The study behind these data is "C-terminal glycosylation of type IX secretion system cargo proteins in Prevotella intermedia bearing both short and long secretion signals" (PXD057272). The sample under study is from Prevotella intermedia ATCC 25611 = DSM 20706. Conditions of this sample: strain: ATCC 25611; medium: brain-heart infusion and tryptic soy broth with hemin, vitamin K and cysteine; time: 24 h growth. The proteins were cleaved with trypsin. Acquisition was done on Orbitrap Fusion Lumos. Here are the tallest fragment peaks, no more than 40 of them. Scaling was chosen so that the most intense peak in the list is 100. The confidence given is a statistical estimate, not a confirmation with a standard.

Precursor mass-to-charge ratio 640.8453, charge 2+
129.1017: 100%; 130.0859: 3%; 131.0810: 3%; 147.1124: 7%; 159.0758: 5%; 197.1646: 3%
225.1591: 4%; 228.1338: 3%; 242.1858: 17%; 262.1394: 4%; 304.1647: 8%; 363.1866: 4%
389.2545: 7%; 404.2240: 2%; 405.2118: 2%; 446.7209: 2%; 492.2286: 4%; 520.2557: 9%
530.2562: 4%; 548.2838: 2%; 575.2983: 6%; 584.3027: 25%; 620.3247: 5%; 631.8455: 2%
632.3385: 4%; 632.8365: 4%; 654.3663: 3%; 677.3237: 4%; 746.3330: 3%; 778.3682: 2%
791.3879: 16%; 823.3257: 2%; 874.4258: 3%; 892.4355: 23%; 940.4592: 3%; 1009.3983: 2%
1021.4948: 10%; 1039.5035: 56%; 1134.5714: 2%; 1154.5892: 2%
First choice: IKFTGNKETDK
Probability: 99%
Modified residues: none
Elemental formula: C56H93N15O19
Precursor error: -0.9 ppm
Matched intensity: 85%
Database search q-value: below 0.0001
Observed mass: 1279.676 Da
Order taken from the database: G5-N6
Interpreted peaks: 129.1017 (y1-H2O) | 130.0859 (y1-NH3) | 131.0810 (TG-CO internal) | 147.1124 (y1) | 159.0758 (TG internal) | 225.1591 (b2-NH3) | 242.1858 (b2) | 262.1394 (y2) | 363.1866 (y3) | 389.2545 (b3) | 446.7209 (y8^2) | 492.2286 (y4) | 520.2557 (y9^2) | 575.2983 (y10-H2O^2) | 584.3027 (y10^2) | 620.3247 (y5) | 631.8455 (precursor-H2O^2) | 791.3879 (y7) | 874.4258 (y8-H2O) | 892.4355 (y8) | 1021.4948 (y9-H2O) | 1039.5035 (y9) | 1134.5714 (b10)